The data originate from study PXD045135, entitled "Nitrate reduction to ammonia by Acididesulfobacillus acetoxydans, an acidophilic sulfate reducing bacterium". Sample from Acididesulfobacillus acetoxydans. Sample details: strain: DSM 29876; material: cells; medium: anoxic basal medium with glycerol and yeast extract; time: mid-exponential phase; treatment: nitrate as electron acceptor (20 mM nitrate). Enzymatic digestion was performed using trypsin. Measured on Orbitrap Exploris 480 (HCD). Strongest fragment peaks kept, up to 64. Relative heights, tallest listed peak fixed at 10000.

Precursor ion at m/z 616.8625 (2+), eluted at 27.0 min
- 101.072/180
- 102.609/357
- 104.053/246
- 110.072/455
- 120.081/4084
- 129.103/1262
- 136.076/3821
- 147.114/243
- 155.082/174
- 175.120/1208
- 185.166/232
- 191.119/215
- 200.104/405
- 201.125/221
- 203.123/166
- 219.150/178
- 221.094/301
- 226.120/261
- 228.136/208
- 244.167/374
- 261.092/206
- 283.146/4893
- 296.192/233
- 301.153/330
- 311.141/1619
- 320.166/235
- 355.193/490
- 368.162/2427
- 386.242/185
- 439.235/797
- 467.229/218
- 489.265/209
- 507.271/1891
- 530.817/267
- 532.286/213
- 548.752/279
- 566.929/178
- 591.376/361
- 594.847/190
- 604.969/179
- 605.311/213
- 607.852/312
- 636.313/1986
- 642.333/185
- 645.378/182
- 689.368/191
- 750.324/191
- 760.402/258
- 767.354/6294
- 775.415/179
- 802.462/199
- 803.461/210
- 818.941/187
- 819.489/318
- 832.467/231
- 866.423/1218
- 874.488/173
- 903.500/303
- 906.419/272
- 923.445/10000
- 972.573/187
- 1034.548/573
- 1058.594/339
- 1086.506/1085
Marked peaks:
| m/z | ion |
|---|---|
| 175.120 | y(1) |
| 591.376 | y(4) |
| 819.489 | y(6) |
| 530.817 | y(9)^2 |
| 301.153 | b(4) |
| 1058.594 | b(10) |
| 689.368 | y(5)-17 |
| 802.462 | y(6)-17 |
| 972.573 | y(8)-17 |
| 155.082 | b(2)-18 |
| 226.120 | b(3)-18 |
| 283.146 | b(4)-18 |
| 607.852 | p-18^2 |
| 120.081 | F immonium |
Assignment: ATAGIIDFIRR
Confidence in the match: 0.99
Competing matches: none in contention
Mods: none | Formula: C55H93N17O15 | Precursor error: +5.5 ppm | Explained intensity: 24% | Bond coverage: 5 of 10 | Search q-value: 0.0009 | From protein: Methyl-accepting chemotaxis protein (MCP) signalling domain (DEACI_0168, A0A8S0Y064) | Residues: 172-182 | Taxon: Acididesulfobacillus acetoxydans | Precursor neutral mass: 1231.710 Da | Order not shown by the fragments: A1-T2, A3-G4, I6-D7, F8-R10
Probable second peptide in the scan: FYGVMEGQFR, charge 2, m/z 617.29; its peaks: b(2) 311.141, b(3) 368.162, b(4) 467.229, y(4) 507.271, y(5) 636.313, y(6) 767.354, y(7) 866.423, y(8) 923.445, y(9) 1086.506